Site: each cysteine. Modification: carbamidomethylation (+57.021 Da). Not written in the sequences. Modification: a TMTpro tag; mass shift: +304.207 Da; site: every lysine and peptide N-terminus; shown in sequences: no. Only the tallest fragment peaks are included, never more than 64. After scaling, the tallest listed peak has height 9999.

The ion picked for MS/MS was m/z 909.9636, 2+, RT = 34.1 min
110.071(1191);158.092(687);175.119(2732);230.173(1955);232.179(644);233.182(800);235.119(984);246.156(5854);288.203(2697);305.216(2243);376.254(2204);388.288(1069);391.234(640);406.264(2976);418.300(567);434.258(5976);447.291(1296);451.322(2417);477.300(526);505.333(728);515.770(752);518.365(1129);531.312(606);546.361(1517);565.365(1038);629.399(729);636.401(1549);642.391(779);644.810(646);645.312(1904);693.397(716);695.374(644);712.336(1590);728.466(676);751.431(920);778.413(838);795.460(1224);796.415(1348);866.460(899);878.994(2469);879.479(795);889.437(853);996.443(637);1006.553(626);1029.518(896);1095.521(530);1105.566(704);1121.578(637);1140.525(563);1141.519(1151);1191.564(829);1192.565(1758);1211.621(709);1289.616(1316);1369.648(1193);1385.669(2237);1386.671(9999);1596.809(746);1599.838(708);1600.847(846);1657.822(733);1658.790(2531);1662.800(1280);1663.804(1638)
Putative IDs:
1. EPPPVVNYEEDAR (0.90)
Modified residues: only the fixed ones; Chemical formula: C74[13C]7H124N18[15N]2O27; Theoretical neutral mass: 1817.9120 Da; Share of listed intensity explained: 27%; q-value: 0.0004; Organism: Homo sapiens; Neutral mass: 1817.913 Da; Order not fixed by the main ion series: P4-D11
Explained peaks:
y1-17: 158.092
y1: 175.119
y2: 246.156
tag ion: 305.216
int PPPV: 391.234
a1: 406.264
b1: 434.258
b2: 531.312
y11^2: 644.810
y10: 1191.564
y12: 1385.669

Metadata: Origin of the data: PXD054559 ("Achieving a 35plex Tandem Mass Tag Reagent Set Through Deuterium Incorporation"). The sample analysed here came from Homo sapiens. The sample: material: cells. Protease used: trypsin. Peptides were fragmented with HCD.